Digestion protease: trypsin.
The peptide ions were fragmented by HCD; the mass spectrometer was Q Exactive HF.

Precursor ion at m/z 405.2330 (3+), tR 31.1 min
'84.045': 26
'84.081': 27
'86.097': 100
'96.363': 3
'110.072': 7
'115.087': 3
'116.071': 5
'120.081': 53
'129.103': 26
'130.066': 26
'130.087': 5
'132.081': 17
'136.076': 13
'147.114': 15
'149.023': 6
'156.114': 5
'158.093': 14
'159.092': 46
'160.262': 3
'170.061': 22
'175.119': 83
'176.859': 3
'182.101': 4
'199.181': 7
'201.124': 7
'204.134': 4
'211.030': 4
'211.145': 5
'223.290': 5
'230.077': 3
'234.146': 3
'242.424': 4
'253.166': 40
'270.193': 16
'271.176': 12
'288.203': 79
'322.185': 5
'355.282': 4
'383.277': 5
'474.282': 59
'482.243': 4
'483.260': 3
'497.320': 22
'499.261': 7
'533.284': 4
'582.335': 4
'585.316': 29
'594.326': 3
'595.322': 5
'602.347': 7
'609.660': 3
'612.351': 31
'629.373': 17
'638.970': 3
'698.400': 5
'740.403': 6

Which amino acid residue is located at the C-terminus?
R, that is, arginine.

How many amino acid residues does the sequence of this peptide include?
Number of residues: 9.

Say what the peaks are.
Imm-L/I: 86.097
y(1): 175.119
y(2): 288.203
y(3): 474.282
Imm-W: 159.092
b(2)-NH3: 253.166
b(5): 612.351
y(4)-NH3: 585.316
Imm-Q-NH3: 84.045
b(4): 497.320
b(2): 270.193
y(1)-NH3: 158.093
y(2)-NH3: 271.176
y(4): 602.347
int RLND: 499.261
b(6): 740.403
b(5)-NH3: 595.322
b(3): 383.277
a(3): 355.282
int ND: 230.077

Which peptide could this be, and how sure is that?
IRLNDQWLR 0.99

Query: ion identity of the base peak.
Assignment for m/z 86.097: Imm-L/I, i.e. the immonium ion of leucine or isoleucine.

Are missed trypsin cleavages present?
No cut occurred after R2, so the count is 1.

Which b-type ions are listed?
b2, b3, b4, b5 and b6.